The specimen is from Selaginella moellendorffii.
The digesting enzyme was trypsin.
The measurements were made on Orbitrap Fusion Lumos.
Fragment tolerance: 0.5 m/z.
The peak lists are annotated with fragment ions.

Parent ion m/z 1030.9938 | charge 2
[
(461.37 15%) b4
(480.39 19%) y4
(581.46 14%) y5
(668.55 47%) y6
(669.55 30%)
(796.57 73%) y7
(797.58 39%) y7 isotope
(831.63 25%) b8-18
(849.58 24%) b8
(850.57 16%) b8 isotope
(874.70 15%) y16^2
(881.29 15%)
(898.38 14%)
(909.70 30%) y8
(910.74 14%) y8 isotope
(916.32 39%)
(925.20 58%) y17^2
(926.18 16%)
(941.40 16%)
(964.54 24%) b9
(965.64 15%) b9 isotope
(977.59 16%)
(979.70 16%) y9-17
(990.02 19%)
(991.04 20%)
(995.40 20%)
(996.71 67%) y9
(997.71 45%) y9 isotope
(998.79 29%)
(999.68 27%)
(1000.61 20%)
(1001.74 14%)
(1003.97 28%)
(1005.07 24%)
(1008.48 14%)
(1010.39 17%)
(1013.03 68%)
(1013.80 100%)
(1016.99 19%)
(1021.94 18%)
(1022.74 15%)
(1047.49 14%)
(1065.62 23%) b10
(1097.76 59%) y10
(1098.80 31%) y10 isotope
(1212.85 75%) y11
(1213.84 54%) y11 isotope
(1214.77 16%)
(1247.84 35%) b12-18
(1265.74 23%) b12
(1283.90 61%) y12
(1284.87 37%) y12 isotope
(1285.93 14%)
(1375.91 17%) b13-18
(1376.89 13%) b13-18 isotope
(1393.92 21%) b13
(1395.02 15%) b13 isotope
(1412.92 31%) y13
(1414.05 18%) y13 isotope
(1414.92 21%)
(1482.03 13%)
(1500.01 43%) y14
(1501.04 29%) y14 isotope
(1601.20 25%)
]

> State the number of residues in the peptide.
The peptide has 19 residues.

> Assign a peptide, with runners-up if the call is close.
VLTM(+15.99)TSEADTSLQSTFASR 0.99

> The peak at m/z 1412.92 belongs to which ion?
At m/z 1412.92 the ion is y13, which denotes the last 13 residues (EADTSLQSTFASR), charge 1+.

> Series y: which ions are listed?
y4, y5, y6, y7, y8, y9, y10, y11, y12, y13, y14, y16 and y17.

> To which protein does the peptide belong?
Glutamate decarboxylase (SELMODRAFT_164618, D8QTG6), residues 2 to 20.